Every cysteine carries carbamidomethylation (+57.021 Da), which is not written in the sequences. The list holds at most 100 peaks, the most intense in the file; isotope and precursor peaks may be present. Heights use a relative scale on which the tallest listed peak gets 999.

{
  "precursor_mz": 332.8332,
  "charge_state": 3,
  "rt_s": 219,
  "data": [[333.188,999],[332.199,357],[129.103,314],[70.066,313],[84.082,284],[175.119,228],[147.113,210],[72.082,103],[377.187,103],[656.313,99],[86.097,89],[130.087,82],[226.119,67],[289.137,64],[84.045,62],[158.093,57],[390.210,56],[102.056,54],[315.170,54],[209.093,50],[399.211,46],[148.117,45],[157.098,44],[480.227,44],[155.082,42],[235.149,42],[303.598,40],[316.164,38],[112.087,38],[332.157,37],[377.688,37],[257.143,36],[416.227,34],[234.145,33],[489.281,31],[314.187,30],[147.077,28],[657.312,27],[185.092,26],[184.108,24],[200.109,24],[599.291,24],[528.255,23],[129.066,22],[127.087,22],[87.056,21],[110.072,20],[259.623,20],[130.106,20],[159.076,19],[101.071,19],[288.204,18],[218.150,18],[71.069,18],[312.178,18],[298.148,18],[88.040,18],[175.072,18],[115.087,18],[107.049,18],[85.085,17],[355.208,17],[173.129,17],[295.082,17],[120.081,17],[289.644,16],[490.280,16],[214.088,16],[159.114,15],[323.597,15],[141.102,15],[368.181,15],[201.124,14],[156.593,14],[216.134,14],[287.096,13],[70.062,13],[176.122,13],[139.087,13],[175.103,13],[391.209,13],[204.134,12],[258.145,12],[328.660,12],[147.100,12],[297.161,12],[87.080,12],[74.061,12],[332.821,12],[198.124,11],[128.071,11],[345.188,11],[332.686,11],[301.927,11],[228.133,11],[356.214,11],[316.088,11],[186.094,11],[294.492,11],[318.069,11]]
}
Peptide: DKPGAESHR
Certainty: very strong, 98%
Chemical formula: C40H65N15O15
Error: -0.7 ppm
Share of listed intensity explained: 31%
Bonds covered: 8 of 8
Source protein: Nck-associated protein 1-like (NCKAP1L, P55160)
Observed mass: 995.478 Da
Fragment ions: [(175.119, "y1"), (312.178, "y2"), (156.593, "y2^2"), (399.211, "y3"), (200.109, "y3^2"), (528.255, "y4"), (599.291, "y5"), (656.313, "y6"), (328.660, "y6^2"), (377.187, "y7^2"), (294.492, "y8^3"), (158.093, "y1-NH3"), (368.181, "y7-H2O^2"), (226.119, "b2-H2O"), (88.040, "a1"), (216.134, "a2"), (70.066, "immonium P"), (84.045, "immonium E-H2O"), (84.082, "immonium K-NH3"), (102.056, "immonium E"), (110.072, "immonium H"), (112.087, "immonium R-NH3"), (71.069, "immonium P isotope"), (85.085, "immonium K-NH3 isotope"), (176.122, "y1 isotope"), (377.688, "y7^2 isotope"), (657.312, "y6 isotope")]

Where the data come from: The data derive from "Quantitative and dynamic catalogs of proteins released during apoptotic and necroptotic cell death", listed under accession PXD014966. Species sampled: Homo sapiens. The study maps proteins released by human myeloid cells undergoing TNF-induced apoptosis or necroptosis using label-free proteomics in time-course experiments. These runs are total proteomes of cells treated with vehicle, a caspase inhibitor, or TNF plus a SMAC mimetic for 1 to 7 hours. Recorded for this sample: time: 7 h; method: label-free. The digesting enzyme was trypsin. Precursor fragmentation: HCD.